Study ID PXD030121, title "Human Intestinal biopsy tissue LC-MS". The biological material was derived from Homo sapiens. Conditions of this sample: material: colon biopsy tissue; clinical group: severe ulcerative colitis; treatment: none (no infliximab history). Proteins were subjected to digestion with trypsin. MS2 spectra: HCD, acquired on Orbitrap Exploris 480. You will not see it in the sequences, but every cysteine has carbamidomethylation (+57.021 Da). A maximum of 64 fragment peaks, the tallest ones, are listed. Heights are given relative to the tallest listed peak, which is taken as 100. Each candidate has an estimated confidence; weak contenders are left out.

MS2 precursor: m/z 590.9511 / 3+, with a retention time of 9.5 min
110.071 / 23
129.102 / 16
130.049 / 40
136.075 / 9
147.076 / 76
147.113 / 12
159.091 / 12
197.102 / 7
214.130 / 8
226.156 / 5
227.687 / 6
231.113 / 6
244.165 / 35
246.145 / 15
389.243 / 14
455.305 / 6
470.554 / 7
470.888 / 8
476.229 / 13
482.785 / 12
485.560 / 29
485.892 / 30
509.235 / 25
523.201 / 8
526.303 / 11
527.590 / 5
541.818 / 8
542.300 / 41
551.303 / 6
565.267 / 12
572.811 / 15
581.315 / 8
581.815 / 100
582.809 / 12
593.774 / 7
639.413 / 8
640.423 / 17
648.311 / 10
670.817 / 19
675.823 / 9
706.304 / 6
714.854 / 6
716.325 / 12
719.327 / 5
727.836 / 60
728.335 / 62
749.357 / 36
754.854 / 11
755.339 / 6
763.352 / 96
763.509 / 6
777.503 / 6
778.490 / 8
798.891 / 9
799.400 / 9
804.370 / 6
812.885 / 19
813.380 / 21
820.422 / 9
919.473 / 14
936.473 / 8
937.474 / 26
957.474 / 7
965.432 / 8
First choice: GRPAPGFHHGDGPGNAVQ
Confidence: 0.99
Molecular formula: C76H111N27O23; Precursor error: -1.8 ppm; From protein: Far upstream element-binding protein 1 (FUBP1, Q96AE4); Location: 171-188; Observed mass: 1769.831 Da
Peaks accounted for: b16²⁺ at 763.352 | y1 at 147.076 | b15²⁺ M+1 at 728.335 | b15²⁺ at 727.836 | y1-NH3 at 130.049 | imm. H at 110.071 | b17²⁺ M+1 at 813.380 | b17²⁺ at 812.885 | b14²⁺ at 670.817 | y2 at 246.145 | b11²⁺ at 565.267 | b16-NH3²⁺ at 754.854 | b8 at 820.422 | b2 at 214.130 | b12²⁺ at 593.774 | b2-NH3 at 197.102 | b9 at 957.474 | b17-NH3²⁺ at 804.370 | b15-NH3²⁺ at 719.327